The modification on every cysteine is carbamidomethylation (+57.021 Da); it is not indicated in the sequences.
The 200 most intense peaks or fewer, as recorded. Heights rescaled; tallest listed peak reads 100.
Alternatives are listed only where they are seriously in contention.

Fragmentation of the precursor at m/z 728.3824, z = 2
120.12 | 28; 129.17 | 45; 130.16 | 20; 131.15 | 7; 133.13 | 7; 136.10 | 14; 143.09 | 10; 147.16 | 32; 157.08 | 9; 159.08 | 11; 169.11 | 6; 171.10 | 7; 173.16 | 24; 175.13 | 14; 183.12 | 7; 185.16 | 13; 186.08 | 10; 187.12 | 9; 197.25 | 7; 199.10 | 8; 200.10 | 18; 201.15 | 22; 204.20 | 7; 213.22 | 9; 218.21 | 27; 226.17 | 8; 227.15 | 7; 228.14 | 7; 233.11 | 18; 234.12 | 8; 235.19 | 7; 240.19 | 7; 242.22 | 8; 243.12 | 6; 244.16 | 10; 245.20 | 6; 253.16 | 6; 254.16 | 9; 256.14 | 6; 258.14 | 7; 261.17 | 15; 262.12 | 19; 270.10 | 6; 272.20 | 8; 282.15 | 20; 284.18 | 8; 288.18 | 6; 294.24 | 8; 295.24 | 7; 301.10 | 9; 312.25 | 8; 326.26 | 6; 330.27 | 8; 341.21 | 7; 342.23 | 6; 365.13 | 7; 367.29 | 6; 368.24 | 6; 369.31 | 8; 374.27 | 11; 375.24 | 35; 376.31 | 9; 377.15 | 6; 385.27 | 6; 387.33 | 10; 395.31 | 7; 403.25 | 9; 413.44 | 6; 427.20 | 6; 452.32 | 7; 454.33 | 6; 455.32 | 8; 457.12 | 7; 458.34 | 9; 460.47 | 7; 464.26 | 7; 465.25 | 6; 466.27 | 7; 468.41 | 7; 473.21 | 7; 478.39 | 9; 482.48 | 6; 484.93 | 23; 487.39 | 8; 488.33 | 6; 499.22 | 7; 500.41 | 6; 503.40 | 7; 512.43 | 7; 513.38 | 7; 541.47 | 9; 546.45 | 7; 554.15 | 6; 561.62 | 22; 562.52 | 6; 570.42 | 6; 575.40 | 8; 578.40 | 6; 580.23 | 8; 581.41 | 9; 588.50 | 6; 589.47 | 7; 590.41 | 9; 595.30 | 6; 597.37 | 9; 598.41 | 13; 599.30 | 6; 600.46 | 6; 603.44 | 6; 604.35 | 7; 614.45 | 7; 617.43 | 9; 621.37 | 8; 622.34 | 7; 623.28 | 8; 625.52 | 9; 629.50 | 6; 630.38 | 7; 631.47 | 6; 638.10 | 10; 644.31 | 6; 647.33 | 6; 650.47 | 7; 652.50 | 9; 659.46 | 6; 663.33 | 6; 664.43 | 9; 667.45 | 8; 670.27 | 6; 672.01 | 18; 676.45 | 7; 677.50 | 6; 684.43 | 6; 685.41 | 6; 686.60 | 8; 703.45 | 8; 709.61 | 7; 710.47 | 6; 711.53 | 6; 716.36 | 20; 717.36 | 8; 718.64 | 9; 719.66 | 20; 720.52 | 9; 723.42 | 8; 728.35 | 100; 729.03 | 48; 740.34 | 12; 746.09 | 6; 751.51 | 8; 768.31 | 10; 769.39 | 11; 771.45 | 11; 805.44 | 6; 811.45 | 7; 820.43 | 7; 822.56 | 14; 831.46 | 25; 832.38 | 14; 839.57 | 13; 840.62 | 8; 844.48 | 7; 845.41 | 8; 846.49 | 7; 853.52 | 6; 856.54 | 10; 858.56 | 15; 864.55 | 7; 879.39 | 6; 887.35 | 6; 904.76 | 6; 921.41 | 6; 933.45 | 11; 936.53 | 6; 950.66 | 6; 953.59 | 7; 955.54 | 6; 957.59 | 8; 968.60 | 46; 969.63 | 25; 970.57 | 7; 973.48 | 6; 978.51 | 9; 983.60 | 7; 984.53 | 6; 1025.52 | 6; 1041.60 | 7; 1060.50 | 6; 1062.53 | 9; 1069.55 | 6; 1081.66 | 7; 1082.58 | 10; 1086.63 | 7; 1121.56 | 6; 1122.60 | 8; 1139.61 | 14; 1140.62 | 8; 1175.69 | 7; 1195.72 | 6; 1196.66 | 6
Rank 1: LFNLHDVNEGVAK, probability 99%
PTMs: none | Molecular formula: C65H102N18O20 | Calculated mass: 1454.7518 Da | Explained intensity: 29% | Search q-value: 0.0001 | Source protein: Uncharacterized protein (A0A913X1R2) | Observed mass: 1454.750 Da | Order taken from the database: none
Interpreted peaks:
  120.12 imm(F)
  129.17 y1-H2O
  147.16 y1
  200.10 y2-H2O
  218.21 y2
  233.11 a2
  261.17 b2
  374.27 y4
  375.24 b3
  376.31 b3 M+1
  484.93 y9^2+
  488.33 b4
  503.40 y5
  597.37 a5
  617.43 y6
  672.01 y12^2+
  716.36 y7
  717.36 y7 M+1
  719.66 parent-H2O^2+
  723.42 b6-NH3
  740.34 b6
  831.46 y8
  832.38 y8 M+1
  839.57 b7
  840.62 b7 M+1
  936.53 b8-NH3
  953.59 b8
  968.60 y9
  969.63 y9 M+1
  1081.66 y10
  1082.58 b9
  1121.56 b10-H2O
  1122.60 b10-NH3
  1139.61 b10
  1140.62 b10 M+1
  1195.72 y11

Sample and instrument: The sample originates from Exaiptasia diaphana. Digestion enzyme: trypsin. Spectra from Orbitrap Fusion Lumos, fragmentation method HCD. MS2 resolution: low (0.5 m/z tolerance).